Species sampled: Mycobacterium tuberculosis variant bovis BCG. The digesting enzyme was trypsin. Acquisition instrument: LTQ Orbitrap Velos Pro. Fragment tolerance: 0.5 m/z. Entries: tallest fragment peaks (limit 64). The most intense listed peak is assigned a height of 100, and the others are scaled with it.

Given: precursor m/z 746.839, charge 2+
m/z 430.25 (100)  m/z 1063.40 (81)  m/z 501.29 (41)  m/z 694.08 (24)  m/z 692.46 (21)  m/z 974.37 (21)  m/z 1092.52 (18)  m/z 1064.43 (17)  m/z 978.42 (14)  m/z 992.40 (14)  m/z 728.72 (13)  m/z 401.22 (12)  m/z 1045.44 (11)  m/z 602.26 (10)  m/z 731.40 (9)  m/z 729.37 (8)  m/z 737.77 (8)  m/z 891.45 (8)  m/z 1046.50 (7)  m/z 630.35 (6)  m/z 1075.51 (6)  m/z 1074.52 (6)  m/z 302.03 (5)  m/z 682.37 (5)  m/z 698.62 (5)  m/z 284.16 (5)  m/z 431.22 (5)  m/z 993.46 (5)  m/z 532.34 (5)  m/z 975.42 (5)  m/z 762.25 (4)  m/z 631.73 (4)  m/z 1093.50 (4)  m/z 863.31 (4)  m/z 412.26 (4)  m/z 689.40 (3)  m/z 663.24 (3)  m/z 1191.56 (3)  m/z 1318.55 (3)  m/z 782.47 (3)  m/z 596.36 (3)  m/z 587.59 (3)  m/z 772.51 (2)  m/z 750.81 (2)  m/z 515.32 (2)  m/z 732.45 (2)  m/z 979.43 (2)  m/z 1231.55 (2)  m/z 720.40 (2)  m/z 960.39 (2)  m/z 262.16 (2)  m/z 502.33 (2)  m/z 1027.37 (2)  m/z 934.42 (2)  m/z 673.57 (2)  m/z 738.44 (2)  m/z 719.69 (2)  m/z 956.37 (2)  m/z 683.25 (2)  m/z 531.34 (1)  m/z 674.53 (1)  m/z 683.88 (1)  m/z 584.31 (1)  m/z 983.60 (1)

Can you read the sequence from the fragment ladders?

The precursor, m/z 746.839 with charge state 2+, has neutral mass 1491.663 Da.

y ladder, starting at 19.018 for water plus a proton, read from the C-terminus:
y2 262.16: +243.14 = a gap, perhaps D + K/Q, or E + N, or G + W, or R + S
y4 430.25: +168.09 = a gap, perhaps A + P
y5 501.29: +71.04 = A
y6 630.35: +129.06 = E
y7 731.40: +101.05 = T
y8 891.45: +160.05 = C(+57.02)
y9 978.42: +86.97 = S
y10 1092.52: +114.10 = N
y11 1191.56: +99.04 = V
Gap between the last y ion and the whole peptide (MH+): 301.11 = a gap, perhaps D + W

Take a proton (1.007) as the start and read the b series from the N-terminus:
b? 302.03: +301.02 = a gap, perhaps D + W
b? 401.22: +99.19 = V
b? 515.32: +114.10 = N
b? 602.26: +86.94 = S
b? 762.25: +159.99 = C(+57.02)
b? 863.31: +101.06 = T
b? 992.40: +129.09 = E
b? 1063.40: +71.00 = A
b? 1231.55: +168.15 = a gap, perhaps A + P
b? 1318.55: +87.00 = S
Last b ion to whole peptide (MH+, less water): 156.11 = R

Putting the steps together: <gap 301.02>VNSC(+57.02)TEA<gap 168.15>SR. This is not a full sequence.

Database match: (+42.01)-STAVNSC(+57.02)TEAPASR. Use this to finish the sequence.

301.02 = (+42.01)-STA (calculated 301.127)
168.15 = PA (calculated 168.090)
Whole peptide: calculated 1491.662 Da, measured 1491.663.

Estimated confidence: 99%
Peak identities: 262.16 = y2; 284.16 = b3-H2O; 302.03 = b3; 401.22 = b4; 412.26 = y4-H2O; 430.25 = y4; 431.22 = y4 isotope; 501.29 = y5; 502.33 = y5 isotope; 515.32 = b5; 584.31 = b6-H2O; 596.36 = y11++; 602.26 = b6; 630.35 = y6; 631.73 = y12++; 682.37 = y13++; 731.40 = y7; 732.45 = y7 isotope; 737.77 = precursor-H2O++; 762.25 = b7; 863.31 = b8; 891.45 = y8; 960.39 = y9-H2O; 974.37 = b9-H2O; 978.42 = y9; 979.43 = y9 isotope; 992.40 = b9; 993.46 = b9 isotope; 1045.44 = b10-H2O; 1063.40 = b10; 1064.43 = b10 isotope; 1074.52 = y10-H2O; 1075.51 = y10-NH3; 1092.52 = y10; 1093.50 = y10 isotope; 1191.56 = y11; 1231.55 = b12; 1318.55 = b13